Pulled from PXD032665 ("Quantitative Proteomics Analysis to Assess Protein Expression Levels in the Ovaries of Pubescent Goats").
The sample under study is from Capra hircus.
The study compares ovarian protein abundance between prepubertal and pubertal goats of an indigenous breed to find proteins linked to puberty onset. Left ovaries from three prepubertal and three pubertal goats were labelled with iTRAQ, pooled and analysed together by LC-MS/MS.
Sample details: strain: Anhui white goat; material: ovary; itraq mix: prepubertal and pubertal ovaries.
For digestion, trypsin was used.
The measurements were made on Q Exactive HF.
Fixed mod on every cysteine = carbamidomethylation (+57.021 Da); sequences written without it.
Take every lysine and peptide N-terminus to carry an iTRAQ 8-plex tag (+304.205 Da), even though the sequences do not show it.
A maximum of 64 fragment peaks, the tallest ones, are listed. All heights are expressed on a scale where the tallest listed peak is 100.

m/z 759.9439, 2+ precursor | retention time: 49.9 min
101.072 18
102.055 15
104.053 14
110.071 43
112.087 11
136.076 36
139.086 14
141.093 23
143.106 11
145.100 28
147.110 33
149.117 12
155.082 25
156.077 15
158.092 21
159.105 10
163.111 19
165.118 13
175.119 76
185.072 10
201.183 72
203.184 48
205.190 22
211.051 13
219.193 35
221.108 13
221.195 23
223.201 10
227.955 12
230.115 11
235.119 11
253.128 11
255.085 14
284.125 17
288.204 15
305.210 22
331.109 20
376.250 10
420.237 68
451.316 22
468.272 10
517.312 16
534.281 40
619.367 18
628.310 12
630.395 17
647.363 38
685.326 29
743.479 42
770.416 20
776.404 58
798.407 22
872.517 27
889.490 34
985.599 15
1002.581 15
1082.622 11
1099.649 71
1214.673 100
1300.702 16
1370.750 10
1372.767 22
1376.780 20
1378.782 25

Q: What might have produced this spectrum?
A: N(+0.98)NLELLTQLR
Probability: 99%

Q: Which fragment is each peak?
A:
101.072,imm. Q
102.055,imm. E
112.087,imm. R-NH3
158.092,y1-NH3
175.119,y1
230.115,internal TQ
288.204,y2
305.210,tag ion
420.237,b1
517.312,y4
534.281,b2
619.367,a3
630.395,y5
647.363,b3
743.479,y6
776.404,b4
872.517,y7
889.490,b5
985.599,y8
1002.581,b6
1082.622,y9-NH3
1099.649,y9
1214.673,b8-NH3

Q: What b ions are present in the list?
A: b1, b2, b3, b4, b5 and b6.

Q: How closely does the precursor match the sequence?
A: We calculate m/z 759.9433, so the error is +0.8 ppm.

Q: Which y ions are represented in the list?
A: y1, y2, y4, y5, y6, y7, y8 and y9.

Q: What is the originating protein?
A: Vitamin K-dependent protein S (PROS1, A0A452E444), residues 590 to 599 (not unique: other genes encoding it, 5).